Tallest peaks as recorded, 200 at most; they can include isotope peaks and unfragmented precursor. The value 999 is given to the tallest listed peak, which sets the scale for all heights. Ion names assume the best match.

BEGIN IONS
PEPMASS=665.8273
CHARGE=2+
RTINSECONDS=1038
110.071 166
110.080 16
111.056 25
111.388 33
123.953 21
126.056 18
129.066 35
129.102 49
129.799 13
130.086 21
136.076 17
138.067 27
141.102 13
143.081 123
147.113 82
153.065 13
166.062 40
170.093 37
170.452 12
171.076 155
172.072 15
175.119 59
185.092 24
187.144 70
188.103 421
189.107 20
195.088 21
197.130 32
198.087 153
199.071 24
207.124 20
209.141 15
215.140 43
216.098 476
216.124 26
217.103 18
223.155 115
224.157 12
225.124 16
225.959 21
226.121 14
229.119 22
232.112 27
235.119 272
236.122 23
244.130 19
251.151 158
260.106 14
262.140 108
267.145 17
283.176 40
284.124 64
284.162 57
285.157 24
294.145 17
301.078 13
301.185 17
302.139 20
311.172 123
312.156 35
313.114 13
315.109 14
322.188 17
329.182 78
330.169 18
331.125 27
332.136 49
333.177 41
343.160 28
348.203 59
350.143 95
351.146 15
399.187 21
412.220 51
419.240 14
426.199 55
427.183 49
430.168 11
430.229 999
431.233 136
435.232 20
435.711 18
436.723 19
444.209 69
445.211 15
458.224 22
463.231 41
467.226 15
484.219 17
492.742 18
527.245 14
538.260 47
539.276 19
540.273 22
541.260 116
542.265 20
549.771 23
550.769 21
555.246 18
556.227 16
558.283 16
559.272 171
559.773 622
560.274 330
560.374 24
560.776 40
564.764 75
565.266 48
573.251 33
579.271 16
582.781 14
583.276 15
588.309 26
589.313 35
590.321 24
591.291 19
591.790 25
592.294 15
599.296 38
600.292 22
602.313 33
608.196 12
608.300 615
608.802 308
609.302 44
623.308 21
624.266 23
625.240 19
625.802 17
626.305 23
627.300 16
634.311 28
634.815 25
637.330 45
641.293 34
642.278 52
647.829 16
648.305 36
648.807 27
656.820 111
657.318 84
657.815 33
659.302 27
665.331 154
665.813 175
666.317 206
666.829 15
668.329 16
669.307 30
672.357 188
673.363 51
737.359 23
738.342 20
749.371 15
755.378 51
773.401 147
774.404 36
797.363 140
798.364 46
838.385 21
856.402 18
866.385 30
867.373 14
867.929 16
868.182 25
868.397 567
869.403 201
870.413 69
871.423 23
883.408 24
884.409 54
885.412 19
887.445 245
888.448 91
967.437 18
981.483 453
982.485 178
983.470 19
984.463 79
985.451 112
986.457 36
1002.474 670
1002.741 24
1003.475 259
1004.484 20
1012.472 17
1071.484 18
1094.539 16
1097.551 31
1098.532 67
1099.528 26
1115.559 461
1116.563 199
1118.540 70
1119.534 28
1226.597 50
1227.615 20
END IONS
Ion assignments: y1 +K at 147.113, y2 +D at 262.140, y3 +A at 333.177, y4 +P at 430.229, y5 +E at 559.272, y6 +L at 672.357, y7 +T at 773.401, y8 +N at 887.445, y9 +D at 1002.474, y10 +L at 1115.559, y10²⁺ at 558.283, b2 +NT at 216.098, b3 +L at 329.182, b4 +D at 444.209, b6 +NT at 659.302, y1-H2O at 129.102, y1-NH3 at 130.086, y2-H2O at 244.130, y4-H2O at 412.220, y5-H2O at 541.260, y8-NH3²⁺ at 435.711, y9-H2O at 984.463, y9-NH3 at 985.451, y10-H2O at 1097.551, y10-NH3 at 1098.532, y10-NH3²⁺ at 549.771, b2-H2O at 198.087, b2-NH3 at 199.071, b3-H2O at 311.172, b3-NH3 at 312.156, b4-H2O at 426.199, b4-NH3 at 427.183, b6-H2O at 641.293, b6-NH3 at 642.278, b8-H2O at 883.408, a2 at 188.103, a3 at 301.185, parent-H2O²⁺ at 656.820, int. TL-CO at 187.144, int. TL-H2O at 197.130, int. TL at 215.140, int. LD at 229.119, int. PAD at 284.124, int. DNT-H2O at 313.114, int. DNT at 331.125, int. LDN at 343.160, int. NTLE at 458.224, a2 13C at 189.107, b2 13C at 217.103, y4 13C at 431.233, b4 13C at 445.211, y5-H2O 13C at 542.265, parent-H2O²⁺ 13C at 657.318, parent-H2O²⁺ 13C2 at 657.815, y6 13C at 673.363, y7 13C at 774.404, y8 13C at 888.448, y9-NH3 13C at 986.457, y9 13C at 1003.475, y9 13C2 at 1004.484, y10-NH3 13C at 1099.528, y10 13C at 1116.563
Candidate sequences:
  NTLDNTLEPADK (confident, 99%)
Elemental formula: C55H91N15O23
Precursor error: -0.9 ppm
Share of listed intensity explained: 46%
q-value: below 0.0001
Likely co-fragmented peptide: DPHLAC[+57.0215]VAYER, 2+, precursor 665.81. Ions: y1 at 175.119, b3 at 350.143, b4 at 463.231, y3 at 467.226, y4 at 538.260, y5 at 637.330, y6 at 797.363, y7 at 868.397, y8 at 981.483, y9 at 1118.540

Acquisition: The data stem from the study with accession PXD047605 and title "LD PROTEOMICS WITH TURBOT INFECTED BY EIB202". Source species: Scophthalmus maximus. Experimental condition: material: liver lipid droplets; time: 48 hours post-injection; treatment: PBS injection (control). Protein digestion was performed with trypsin. Peptides were fragmented with HCD and the spectra were recorded on Q Exactive HF.